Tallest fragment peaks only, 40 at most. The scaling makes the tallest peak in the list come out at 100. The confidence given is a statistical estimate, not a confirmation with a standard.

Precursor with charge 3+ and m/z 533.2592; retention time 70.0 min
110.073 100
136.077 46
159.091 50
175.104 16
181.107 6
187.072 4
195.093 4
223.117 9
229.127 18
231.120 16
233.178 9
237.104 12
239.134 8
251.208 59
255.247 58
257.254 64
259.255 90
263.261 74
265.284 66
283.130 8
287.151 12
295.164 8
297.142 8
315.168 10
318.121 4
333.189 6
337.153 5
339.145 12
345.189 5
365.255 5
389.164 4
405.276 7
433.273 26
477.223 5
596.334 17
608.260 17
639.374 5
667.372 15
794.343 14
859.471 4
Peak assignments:
y4 477.22
y5 608.26
y6 794.34
b1 433.27
b2 596.33
b3 667.37
y2-NH3 318.12
y3-NH3 389.16
a1 405.28
a3 639.37
imm(H) 110.07
imm(Y) 136.08
imm(W) 159.09
Possible sequences: {"[TMTpro]-QYAHWMAAC[Carbamidomethyl]R": "confident, 99%"}
Modified residues: a TMTpro tag on the N-terminus and carbamidomethylation on C9
Chemical formula: C64[13C]7H105N19[15N]2O17S2
Error: -3.5 ppm
Backbone bonds with an ion: 6 of 9
Observed mass: 1596.756 Da

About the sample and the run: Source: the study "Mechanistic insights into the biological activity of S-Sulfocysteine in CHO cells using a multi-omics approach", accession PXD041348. The sample was taken from Cricetulus griseus. Recorded for this sample: run type: fraction series; strain: CHO-K1 GS; material: cells; extract: tryptic peptides, high pH reversed-phase fraction; fraction: fraction 4. Protease for the digest: trypsin. For these measurements the instrument was timsTOF Pro.